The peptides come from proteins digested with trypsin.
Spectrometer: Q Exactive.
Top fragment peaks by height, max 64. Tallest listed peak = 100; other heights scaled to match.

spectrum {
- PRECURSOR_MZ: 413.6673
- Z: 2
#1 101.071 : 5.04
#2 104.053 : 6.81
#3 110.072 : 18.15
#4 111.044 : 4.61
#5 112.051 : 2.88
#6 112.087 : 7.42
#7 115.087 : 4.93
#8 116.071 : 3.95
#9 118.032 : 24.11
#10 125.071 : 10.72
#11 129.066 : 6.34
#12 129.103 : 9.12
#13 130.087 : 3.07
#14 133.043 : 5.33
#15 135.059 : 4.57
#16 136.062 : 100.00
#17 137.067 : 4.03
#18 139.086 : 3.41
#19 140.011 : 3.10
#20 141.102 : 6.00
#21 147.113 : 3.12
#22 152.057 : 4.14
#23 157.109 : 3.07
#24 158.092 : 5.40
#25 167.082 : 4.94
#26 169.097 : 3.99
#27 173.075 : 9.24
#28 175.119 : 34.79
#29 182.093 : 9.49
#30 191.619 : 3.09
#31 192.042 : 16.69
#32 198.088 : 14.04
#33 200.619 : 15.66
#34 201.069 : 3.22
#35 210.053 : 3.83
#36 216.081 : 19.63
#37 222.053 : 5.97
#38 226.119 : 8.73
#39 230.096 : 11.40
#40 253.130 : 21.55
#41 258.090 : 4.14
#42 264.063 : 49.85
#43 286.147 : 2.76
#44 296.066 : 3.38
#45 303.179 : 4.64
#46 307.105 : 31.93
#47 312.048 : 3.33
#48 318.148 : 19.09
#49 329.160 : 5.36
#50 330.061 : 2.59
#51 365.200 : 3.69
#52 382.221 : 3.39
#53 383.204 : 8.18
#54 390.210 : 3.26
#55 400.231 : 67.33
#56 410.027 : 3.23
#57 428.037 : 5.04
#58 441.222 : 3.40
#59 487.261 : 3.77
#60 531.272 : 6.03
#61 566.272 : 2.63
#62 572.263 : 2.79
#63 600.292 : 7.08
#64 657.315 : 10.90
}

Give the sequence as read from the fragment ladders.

The precursor at m/z 413.6673, charge 2+, has a neutral mass of 825.320 Da.

In the y series, reading runs from the C-terminus and begins at water plus a proton (19.018):
y1 175.119: +156.101 = R
y2 303.179: +128.060 = Q
y3 400.231: +97.052 = P
y4 531.272: +131.041 = M
MH+ - last y ion: 295.06 = a gap of unknown composition

b ions in order from the N-terminus, measured from a proton (1.007):
b? 129.066: +128.059 = a gap that fits Q, or A + G (order open)
b? 296.066: +167.000 = S(+79.97)

So far the sequence reads (128.059 Da)S[+79.9663]MPQR, with masses in place of the unread parts.

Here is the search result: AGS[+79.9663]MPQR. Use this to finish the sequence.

128.059 Da is AG, whose residues add up to 128.059.
Total: 825.320 Da calculated, 825.320 Da from the precursor.

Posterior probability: 99%
Peaks accounted for:
175.119,y1
303.179,y2
400.231,y3
531.272,y4
129.066,b2
296.066,b3
157.109,y1-H2O
158.092,y1-NH3
382.221,y3-H2O
383.204,y3-NH3
600.292,y5-H3PO4
657.315,y6-H3PO4
329.160,y6-H3PO4^2+
198.088,b3-H3PO4
101.071,a2
104.053,Imm-M
112.087,Imm-R-NH3